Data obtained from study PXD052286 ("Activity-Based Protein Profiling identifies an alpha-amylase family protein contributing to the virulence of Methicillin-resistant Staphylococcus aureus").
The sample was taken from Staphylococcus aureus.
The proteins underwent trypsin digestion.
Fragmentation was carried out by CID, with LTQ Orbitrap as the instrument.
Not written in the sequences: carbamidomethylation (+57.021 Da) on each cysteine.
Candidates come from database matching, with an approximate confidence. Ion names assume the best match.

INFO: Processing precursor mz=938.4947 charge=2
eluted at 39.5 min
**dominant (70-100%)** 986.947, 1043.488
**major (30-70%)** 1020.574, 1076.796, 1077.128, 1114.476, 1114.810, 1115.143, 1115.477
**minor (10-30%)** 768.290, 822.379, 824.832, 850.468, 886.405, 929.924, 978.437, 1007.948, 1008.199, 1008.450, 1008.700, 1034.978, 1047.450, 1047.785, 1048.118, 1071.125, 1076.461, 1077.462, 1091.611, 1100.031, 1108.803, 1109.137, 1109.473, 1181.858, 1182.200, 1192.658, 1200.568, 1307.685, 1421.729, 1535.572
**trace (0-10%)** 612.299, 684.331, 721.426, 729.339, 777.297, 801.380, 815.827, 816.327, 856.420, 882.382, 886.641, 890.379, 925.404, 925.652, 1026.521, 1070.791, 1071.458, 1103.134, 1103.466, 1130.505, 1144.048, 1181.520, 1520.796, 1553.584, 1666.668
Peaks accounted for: 684.331 (b7) | 721.426 (y6) | 850.468 (y7) | 856.420 (b9) | 1020.574 (y9) | 1026.521 (b11) | 1091.611 (y10) | 1192.658 (y11) | 1307.685 (y12) | 1421.729 (y13) | 1520.796 (y14)
Top hit: IGGQVNDTAGIENFITVK - 0.90
Modified residues: none
Theoretical neutral mass: 1874.9738 Da
Precursor mass error: +0.6 ppm
Protein match: Alkyl hydroperoxide reductase subunit F (ahpF, P66012)
Taxon: Staphylococcus aureus
Precursor neutral mass: 1874.975 Da